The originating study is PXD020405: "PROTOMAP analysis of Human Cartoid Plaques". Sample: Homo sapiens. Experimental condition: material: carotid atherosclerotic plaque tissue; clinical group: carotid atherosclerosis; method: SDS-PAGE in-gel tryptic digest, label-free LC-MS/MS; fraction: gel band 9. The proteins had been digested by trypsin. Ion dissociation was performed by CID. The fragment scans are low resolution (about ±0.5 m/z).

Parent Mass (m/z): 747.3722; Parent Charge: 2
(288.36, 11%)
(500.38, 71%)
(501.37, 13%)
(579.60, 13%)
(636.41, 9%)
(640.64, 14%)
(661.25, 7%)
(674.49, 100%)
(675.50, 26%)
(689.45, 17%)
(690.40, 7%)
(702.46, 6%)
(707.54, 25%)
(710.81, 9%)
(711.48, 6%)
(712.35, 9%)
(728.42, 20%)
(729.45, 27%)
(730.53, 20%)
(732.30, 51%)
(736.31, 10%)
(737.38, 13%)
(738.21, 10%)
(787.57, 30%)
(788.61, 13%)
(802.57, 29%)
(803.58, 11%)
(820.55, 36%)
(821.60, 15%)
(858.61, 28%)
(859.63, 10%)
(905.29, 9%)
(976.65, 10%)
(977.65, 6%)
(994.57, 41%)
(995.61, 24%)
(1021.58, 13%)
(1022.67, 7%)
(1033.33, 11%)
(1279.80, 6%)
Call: TIEEYAIC(pam)PDLR
Conf.: highly likely
Mass error: +4.5 ppm
From protein: Phosphoglucomutase-like protein 5 (PGM5, Q15124)
Location: 158-169
Organism: Homo sapiens
Order not fixed by the main ion series: T1-I2, P9-D10, L11-R12
Peak annotations: 288.36 -> y2, 500.38 -> y4, 501.37 -> y4 M+1, 636.41 -> b5, 640.64 -> y10(2+), 674.49 -> y5, 675.50 -> y5 M+1, 689.45 -> b6-H2O, 707.54 -> b6, 787.57 -> y6, 788.61 -> y6 M+1, 802.57 -> b7-H2O, 803.58 -> b7-H2O M+1, 820.55 -> b7, 821.60 -> b7 M+1, 858.61 -> y7, 859.63 -> y7 M+1, 976.65 -> b8-H2O, 977.65 -> b8-H2O M+1, 994.57 -> b8, 995.61 -> b8 M+1, 1021.58 -> y8, 1022.67 -> y8 M+1, 1279.80 -> y10